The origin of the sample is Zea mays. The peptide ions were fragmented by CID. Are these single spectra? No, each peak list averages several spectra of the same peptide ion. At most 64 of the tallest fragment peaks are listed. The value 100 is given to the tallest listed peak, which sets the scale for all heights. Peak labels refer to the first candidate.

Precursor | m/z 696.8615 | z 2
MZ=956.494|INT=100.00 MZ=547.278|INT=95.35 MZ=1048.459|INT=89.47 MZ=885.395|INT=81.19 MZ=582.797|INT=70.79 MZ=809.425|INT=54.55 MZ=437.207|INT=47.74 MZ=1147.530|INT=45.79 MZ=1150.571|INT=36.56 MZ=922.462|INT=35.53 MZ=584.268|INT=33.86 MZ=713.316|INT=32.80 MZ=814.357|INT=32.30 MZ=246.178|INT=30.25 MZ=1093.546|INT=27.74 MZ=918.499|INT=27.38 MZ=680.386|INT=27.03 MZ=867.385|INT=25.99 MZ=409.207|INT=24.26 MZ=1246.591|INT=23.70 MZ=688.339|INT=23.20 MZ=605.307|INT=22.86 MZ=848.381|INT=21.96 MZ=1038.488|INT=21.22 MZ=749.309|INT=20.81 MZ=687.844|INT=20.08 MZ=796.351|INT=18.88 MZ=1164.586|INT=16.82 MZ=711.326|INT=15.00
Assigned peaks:
246.178: y2 +VK
680.386: y6
809.425: y7 +E
956.494: y8 +F
1093.546: y9 +H
547.278: y9(2+)
1164.586: y10 +A
582.797: y10(2+)
437.207: b4
584.268: b5 +F
713.316: b6 +E
814.357: b7 +T
885.395: b8 +A
1048.459: b9 +Y
1147.530: b10 +V
1246.591: b11 +V
796.351: b7-18
867.385: b8-18
409.207: a4
687.844: parent-18(2+)
688.339: parent-17(2+)
First choice: DIAHFETAYVVK
Match probability: 0.99
Competing matches: -
Formula: C65H97N15O19
Share of listed intensity explained: 82%